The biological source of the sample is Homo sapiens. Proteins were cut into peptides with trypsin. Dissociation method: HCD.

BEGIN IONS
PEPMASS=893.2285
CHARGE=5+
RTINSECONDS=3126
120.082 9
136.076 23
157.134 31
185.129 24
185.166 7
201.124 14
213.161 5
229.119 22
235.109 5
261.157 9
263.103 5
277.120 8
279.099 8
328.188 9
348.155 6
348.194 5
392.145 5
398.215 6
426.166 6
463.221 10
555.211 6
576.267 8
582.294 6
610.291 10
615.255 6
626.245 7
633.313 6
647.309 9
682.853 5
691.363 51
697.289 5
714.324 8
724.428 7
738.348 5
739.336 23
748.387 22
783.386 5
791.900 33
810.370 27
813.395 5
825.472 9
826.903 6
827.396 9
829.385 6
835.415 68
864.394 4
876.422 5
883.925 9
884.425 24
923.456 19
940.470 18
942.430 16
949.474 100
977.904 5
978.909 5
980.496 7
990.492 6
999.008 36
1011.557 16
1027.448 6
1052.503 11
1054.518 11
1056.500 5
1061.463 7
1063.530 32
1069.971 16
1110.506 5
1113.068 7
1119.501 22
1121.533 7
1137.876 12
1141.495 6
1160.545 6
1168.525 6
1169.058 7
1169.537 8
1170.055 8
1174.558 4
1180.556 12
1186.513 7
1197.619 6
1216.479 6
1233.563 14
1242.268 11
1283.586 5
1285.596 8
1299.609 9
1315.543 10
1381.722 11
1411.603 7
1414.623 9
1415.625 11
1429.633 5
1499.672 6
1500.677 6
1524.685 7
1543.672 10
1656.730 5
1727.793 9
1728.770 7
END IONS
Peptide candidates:
#1 ALYDFEALEDDELGFHSGEVVEVLDSSNPSWWTGRLHNK	99%
Modifications: none; Elemental formula: C200H289N51O66; Theoretical neutral mass: 4461.0826 Da; Error: +5.3 ppm; Explained intensity: 74%; Protein: GRB2-related adapter protein 2 (GRAP2, O75791); Location: 278-316; Organism: Homo sapiens; Precursor neutral mass: 4461.106 Da; Residues the ladder does not order: A1-L2, D10-E12, G14-F15, H16-E19, L24-D25, P29-S30, G34-L36, N38-K39
Peak annotations: 261.157 y2 | 398.215 y3 | 724.428 y6 | 825.472 y7 | 1011.557 y8 | 1197.619 y9 | 1381.722 y11 | 691.363 y11²⁺ | 748.387 y12²⁺ | 791.900 y13²⁺ | 835.415 y14²⁺ | 949.474 y16²⁺ | 633.313 y16³⁺ | 999.008 y17²⁺ | 1063.530 y18²⁺ | 1113.068 y19²⁺ | 1180.556 y31³⁺ | 185.129 b2 | 348.194 b3 | 463.221 b4 | 610.291 b5 | 739.336 b6 | 810.370 b7 | 923.456 b8 | 1052.503 b9 | 1411.603 b12 | 1524.685 b13 | 1728.770 b15 | 1069.971 b19²⁺ | 1119.501 b20²⁺ | 1233.563 b22²⁺ | 682.853 y11-NH3²⁺ | 783.386 y13-NH3²⁺ | 826.903 y14-NH3²⁺ | 883.925 y15-H2O²⁺ | 884.425 y15-NH3²⁺ | 940.470 y16-H2O²⁺ | 990.492 y17-NH3²⁺ | 1054.518 y18-H2O²⁺ | 1110.506 b20-H2O²⁺ | 157.134 a2 | 582.294 a5 | 185.166 internal VL-CO | 201.124 internal EV-CO | 213.161 internal VL | 229.119 internal EV | 235.109 internal DF-CO | 263.103 internal DF | 277.120 internal FE | 279.099 internal YD | 328.188 internal EVV | 348.155 internal FEA | 392.145 internal DFE | 426.166 internal YDF | 555.211 internal YDFE | 120.082 immonium F | 136.076 immonium Y